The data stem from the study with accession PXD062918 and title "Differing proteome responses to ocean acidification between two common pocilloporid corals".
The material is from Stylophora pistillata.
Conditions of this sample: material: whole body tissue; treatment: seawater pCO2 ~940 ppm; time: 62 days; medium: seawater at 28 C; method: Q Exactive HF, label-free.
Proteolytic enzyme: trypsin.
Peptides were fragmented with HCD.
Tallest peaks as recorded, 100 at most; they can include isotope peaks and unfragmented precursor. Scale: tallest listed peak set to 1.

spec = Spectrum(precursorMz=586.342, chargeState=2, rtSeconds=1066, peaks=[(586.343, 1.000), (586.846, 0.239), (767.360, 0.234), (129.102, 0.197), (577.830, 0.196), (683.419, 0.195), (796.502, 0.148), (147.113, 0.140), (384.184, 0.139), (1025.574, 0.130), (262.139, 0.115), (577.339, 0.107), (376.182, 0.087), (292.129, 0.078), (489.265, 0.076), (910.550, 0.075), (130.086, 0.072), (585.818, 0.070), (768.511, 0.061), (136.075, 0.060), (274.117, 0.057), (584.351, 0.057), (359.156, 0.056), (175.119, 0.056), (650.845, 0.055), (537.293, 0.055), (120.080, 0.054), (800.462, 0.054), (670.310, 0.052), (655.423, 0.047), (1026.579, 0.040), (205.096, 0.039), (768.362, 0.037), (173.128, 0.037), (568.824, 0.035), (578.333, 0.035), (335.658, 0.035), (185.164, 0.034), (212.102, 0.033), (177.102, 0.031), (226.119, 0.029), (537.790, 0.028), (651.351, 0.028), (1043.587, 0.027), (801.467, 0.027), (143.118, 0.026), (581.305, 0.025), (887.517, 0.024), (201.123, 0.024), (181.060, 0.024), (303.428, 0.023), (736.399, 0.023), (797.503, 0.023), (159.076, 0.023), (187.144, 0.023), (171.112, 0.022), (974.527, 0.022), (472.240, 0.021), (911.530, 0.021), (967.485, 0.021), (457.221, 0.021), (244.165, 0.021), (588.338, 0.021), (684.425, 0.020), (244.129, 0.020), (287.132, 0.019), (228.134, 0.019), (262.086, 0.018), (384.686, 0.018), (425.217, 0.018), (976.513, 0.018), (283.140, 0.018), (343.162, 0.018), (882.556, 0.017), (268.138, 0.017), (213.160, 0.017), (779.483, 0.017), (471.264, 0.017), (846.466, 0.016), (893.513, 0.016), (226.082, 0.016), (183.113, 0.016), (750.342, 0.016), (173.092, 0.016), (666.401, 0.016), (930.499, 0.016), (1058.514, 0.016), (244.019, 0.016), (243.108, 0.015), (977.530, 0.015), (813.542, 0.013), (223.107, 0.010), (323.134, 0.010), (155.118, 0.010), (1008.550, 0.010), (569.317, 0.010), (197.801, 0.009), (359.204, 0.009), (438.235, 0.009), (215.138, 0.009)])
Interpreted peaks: {"147.113": "y1", "262.139": "y2", "376.182": "y3", "489.265": "y4", "588.338": "y5", "887.517": "y8", "471.264": "b4", "584.351": "b5", "683.419": "b6", "796.502": "b7", "910.550": "b8", "1025.574": "b9", "129.102": "y1-H2O", "130.086": "y1-NH3", "244.129": "y2-H2O", "359.156": "y3-NH3", "472.240": "y4-NH3", "268.138": "b2-NH3", "779.483": "b7-NH3", "893.513": "b8-NH3", "1008.550": "b9-NH3", "655.423": "a6", "768.511": "a7", "882.556": "a8", "577.339": "p-H2O(2+)", "577.830": "p-NH3(2+)", "586.343": "p(2+)", "173.128": "internal SL-CO", "183.113": "internal SL-H2O", "185.164": "internal LV-CO", "201.123": "internal SL", "213.160": "internal LV", "228.134": "internal LN", "343.162": "internal LND", "578.333": "p-NH3(2+) 13C", "586.846": "p(2+) 13C", "684.425": "b6 13C", "797.503": "b7 13C", "1026.579": "b9 13C"}
Best candidate: QRVSLVLNDK
Match confidence: almost certain, 99%
PTMs: none
Elemental formula: C50H90N16O16
Calculated mass: 1170.6721 Da
Backbone bonds with an ion: 7 of 9
From protein: Alpha-adducin (Add1, A0A2B4SGI5)
Protein positions: 44-53